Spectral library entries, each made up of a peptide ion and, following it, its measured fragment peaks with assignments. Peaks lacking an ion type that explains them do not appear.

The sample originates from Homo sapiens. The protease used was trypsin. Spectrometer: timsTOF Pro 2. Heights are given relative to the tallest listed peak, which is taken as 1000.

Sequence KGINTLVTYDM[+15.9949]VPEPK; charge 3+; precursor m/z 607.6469
[
244.166 | 450 [y2]
380.142 | 162 [int(TYD)]
470.256 | 899 [y4]
514.294 | 339 [b5]
569.333 | 278 [y5]
610.362 | 294 [b6-NH3]
618.313 | 225 [b11-NH3^2]
627.380 | 1000 [b6]
716.364 | 468 [y6]
726.449 | 558 [b7]
827.491 | 493 [b8]
831.389 | 780 [y7]
990.552 | 125 [b9]
994.450 | 532 [y8]
1095.492 | 429 [y9]
1105.597 | 194 [b10]
]
Est. probability: 0.99

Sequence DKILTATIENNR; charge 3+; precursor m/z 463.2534
[
272.136 | 39 [y2-NH3]
357.208 | 60 [b3]
386.172 | 23 [y3-NH3]
403.201 | 209 [y3]
470.290 | 86 [b4]
514.232 | 178 [y4-H2O]
532.242 | 1000 [y4]
553.325 | 104 [b5-H2O]
571.338 | 165 [b5]
624.363 | 52 [b6-H2O]
627.321 | 40 [y5-H2O]
642.379 | 112 [b6]
645.327 | 598 [y5]
725.414 | 184 [b7-H2O]
726.408 | 122 [b7-NH3]
743.424 | 237 [b7]
746.374 | 252 [y6]
799.398 | 76 [y7-H2O]
817.413 | 86 [y7]
900.456 | 24 [y8-H2O]
901.440 | 54 [y8-NH3]
]
Est. probability: 0.99